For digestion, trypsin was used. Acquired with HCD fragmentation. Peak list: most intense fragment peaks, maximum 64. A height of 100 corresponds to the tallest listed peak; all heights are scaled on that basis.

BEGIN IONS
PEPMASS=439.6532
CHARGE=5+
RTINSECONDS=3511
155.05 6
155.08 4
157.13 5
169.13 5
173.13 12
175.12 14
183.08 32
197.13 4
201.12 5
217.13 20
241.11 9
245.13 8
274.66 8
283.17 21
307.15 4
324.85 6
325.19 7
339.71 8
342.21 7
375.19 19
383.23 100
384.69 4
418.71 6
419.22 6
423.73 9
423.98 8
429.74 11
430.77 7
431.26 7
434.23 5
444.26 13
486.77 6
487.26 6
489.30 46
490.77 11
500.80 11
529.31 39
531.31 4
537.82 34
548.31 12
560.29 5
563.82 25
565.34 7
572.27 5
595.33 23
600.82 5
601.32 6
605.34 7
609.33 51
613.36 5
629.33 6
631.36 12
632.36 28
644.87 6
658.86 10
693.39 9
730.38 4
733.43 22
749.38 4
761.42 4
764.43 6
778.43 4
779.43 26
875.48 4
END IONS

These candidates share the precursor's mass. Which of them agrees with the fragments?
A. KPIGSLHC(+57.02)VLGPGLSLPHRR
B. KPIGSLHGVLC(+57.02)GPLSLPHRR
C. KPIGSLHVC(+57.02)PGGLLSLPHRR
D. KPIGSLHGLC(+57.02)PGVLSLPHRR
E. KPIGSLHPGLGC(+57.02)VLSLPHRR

E, peptide KPIGSLHPGLGC(+57.02)VLSLPHRR. Matched b and y ions per candidate: 7 for A, 7 for B, 7 for C, 9 for D and 12 for E.

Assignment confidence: 99%
Peak identities: 155.08: internal-PG, 173.13: internal-SL-CO, 175.12: y1, 201.12: internal-SL, 274.66: y4-NH3^2, 283.17: y4^2, 325.19: internal-PGLG, 339.71: y5^2, 383.23: y6^2, 431.26: y7-NH3^2, 444.26: b9^2, 489.30: y8^2, 500.80: b10^2, 529.31: b11^2, 548.31: y4-NH3, 565.34: y4, 605.34: internal-PIGSLH, 609.33: b12^2, 658.86: b13^2, 733.43: b7